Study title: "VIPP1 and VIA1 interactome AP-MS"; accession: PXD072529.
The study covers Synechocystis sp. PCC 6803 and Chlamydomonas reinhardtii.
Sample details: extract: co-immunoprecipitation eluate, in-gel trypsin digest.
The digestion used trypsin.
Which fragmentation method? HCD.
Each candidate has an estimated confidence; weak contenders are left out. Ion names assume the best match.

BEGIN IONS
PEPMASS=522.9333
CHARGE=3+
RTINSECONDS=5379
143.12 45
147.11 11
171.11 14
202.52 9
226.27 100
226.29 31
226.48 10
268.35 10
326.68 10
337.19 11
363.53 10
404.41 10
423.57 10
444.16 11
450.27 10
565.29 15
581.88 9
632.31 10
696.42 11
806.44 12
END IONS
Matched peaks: 143.12 -> a2; 147.11 -> y1; 171.11 -> b2; 337.19 -> y2; 450.27 -> y3; 565.29 -> y4; 632.31 -> b7; 806.44 -> y7
Interpretation: GIATM[+15.9949]AAEAGIDLW[+3.9949]K
Posterior probability: 90%
Calculated mass: 1565.7759 Da
Precursor mass error: +1.4 ppm
Backbone bonds with an ion: 7 of 14
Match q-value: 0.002
Source protein: Large ribosomal subunit protein bL28c (CHLRE_06g265800v5, A8HWS8)
Protein's organism: Chlamydomonas reinhardtii
Observed mass: 1565.778 Da
Residues the ladder does not order: G1-I2, A3-A7, A9-I11